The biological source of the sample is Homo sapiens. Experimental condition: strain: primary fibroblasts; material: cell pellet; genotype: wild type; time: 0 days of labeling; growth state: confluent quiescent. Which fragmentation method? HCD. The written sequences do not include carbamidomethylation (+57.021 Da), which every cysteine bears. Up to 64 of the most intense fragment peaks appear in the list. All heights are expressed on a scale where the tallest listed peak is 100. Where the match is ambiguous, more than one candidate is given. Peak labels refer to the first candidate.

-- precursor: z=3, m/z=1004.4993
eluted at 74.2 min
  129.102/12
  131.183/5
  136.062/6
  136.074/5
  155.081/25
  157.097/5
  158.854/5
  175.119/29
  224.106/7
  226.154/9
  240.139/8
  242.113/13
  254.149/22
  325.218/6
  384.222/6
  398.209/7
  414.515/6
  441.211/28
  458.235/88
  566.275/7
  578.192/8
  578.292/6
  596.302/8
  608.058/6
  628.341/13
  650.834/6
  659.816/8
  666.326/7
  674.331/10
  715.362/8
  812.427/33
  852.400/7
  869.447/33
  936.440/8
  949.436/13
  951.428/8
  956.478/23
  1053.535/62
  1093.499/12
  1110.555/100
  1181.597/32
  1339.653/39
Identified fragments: 175.119 = y_1; 458.235 = y_4; 628.341 = y_6; 812.427 = y_8; 869.447 = y_9; 956.478 = y_10; 1053.535 = y_11; 1110.555 = y_12; 1181.597 = y_13; 1339.653 = y_15; 242.113 = b_3; 1093.499 = b_12; 441.211 = y_4-NH3; 398.209 = y_8-NH3++; 224.106 = b_3-H2O; 129.102 = internal GV-CO; 155.081 = internal GP; 157.097 = internal GV; 254.149 = internal PGV
Candidate sequences:
#1 SGPPGPDGNKGEPGVVGAVGTAGPSGPSGLPGER (prob. 90%)
Mods: none
Formula: C127H203N39O46
Calculated monoisotopic mass: 3010.4744 Da
Matched intensity: 78%
Species: Homo sapiens
Order not fixed by the main ion series: S1-P3, P4-E12, P13-V19, G20-T21, P27-S28, G29-L30, P31-E33